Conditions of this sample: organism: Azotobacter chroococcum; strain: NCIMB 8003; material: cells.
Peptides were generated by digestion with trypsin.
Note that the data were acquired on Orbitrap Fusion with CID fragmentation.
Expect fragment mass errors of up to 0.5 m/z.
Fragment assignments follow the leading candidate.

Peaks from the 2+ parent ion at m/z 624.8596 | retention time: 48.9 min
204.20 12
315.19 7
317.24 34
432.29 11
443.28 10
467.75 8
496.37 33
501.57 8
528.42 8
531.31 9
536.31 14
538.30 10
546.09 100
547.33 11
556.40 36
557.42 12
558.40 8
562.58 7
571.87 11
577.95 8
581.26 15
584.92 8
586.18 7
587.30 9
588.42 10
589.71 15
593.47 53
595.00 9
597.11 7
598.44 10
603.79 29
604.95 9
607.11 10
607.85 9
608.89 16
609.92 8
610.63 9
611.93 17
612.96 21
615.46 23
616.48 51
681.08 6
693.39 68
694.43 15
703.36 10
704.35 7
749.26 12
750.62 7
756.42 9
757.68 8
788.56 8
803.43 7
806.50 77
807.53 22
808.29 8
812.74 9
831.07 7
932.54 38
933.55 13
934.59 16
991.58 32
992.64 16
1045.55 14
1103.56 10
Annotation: [(546.09, "y(10) 2+"), (806.50, "y(7)"), (693.39, "y(6)"), (932.54, "b(9)"), (556.40, "b(6)"), (317.24, "y(3)"), (496.37, "y(9) 2+"), (991.58, "y(9)"), (807.53, "y(7) M+1"), (992.64, "y(9) M+1"), (934.59, "y(8)"), (694.43, "y(6) M+1"), (1045.55, "b(10)"), (933.55, "b(9) M+1"), (557.42, "b(6) M+1"), (204.20, "y(2)"), (432.29, "y(4)"), (538.30, "b(6)-H2O"), (703.36, "b(7)"), (443.28, "b(5)"), (467.75, "y(8) 2+"), (315.19, "b(4)")]
What it could be:
  SAVGKLFNDLGK | 99%
Modifications: none | Monoisotopic mass: 1247.6874 Da | Bond coverage: 9 of 11 | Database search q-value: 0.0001 | Observed mass: 1247.705 Da | Residues whose order the peaks leave open: S1-A2, G11-K12